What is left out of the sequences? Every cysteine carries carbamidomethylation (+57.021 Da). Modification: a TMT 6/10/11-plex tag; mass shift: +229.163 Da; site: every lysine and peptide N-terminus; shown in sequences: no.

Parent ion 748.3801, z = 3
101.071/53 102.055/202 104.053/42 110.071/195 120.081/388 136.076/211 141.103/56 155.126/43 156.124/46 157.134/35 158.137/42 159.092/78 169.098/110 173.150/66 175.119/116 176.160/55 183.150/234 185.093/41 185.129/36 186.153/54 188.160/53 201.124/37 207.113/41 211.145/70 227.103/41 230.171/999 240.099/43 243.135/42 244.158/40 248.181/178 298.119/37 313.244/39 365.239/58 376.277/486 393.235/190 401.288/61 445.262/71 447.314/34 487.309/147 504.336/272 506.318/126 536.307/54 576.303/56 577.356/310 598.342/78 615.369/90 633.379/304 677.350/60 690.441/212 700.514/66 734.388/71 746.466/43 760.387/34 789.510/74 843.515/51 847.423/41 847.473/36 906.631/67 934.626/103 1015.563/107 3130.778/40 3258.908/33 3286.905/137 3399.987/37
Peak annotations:
175.12  y1
401.29  y3
734.39  y6
847.47  y7
1015.56  y9
445.26  b2
576.30  b3
677.35  b4
760.39  b5-H2O
847.42  b6-H2O
101.07  immonium Q
104.05  immonium M
120.08  immonium F
230.17  intact tag
Assignment: SQMTTSFTDPAISMDLLR - 0.90
Modified residues: only the fixed ones
Theoretical neutral mass: 2242.1176 Da
Matched intensity: 29%
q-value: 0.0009
Residues the ladder does not order: S1-Q2, T5-D9, P10-A11, S13-D15

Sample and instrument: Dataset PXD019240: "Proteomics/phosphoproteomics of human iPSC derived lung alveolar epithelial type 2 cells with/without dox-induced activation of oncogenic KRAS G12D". Organism: Homo sapiens. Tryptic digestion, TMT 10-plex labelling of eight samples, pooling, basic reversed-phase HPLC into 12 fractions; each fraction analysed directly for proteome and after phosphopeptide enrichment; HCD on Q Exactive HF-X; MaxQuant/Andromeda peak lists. The peptides come from proteins digested with trypsin. Acquisition was done on Q Exactive HF-X. Fragment m/z values are singly charged equivalents where a charge could be assigned, and as recorded otherwise.